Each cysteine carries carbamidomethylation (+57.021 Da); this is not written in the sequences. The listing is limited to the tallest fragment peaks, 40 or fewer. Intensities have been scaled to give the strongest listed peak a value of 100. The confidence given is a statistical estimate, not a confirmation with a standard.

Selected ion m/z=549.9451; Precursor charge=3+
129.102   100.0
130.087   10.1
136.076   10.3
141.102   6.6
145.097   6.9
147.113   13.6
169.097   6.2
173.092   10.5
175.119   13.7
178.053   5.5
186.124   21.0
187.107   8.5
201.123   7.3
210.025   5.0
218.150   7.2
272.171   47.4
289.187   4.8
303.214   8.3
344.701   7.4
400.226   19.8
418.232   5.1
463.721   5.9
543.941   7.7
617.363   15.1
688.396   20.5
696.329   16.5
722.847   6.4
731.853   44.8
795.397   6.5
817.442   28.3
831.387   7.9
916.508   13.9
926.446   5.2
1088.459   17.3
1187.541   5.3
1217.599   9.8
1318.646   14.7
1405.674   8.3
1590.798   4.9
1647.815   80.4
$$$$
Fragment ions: 147.113 is y1 +K; 218.150 is y2 +A; 289.187 is y3 +A; 145.097 is y3^2; 418.232 is y4 +E; 617.363 is y6 +AK; 688.396 is y7 +A; 344.701 is y7^2; 817.442 is y8 +E; 916.508 is y9 +V; 1217.599 is y12 +GDE; 1318.646 is y13 +T; 1405.674 is y14 +S; 731.853 is y15^2 +G; 1590.798 is y16 +K; 186.124 is b2 +GK; 831.387 is b9; 129.102 is y1-H2O; 130.087 is y1-NH3; 201.123 is y2-NH3; 722.847 is y15-H2O^2; 169.097 is b2-NH3; 543.941 is precursor-H2O^3; 1647.815 is precursor
Match: GKGSTGDEVEAAKEAAK
Estimated confidence: 0.99
Modifications: none | Monoisotopic mass: 1646.8111 Da | Explained intensity: 70% | Bonds covered: 13 of 16 | Protein match: HP domain-containing protein (NEMVEDRAFT_v1g203827, A7RY13) | Taxon: Nematostella vectensis | Neutral mass: 1646.813 Da

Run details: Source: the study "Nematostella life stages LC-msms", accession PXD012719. Sample species: Nematostella vectensis. Protein cleavage by trypsin. The instrument used was Q Exactive. Note that fragments of known charge are reported as if singly charged.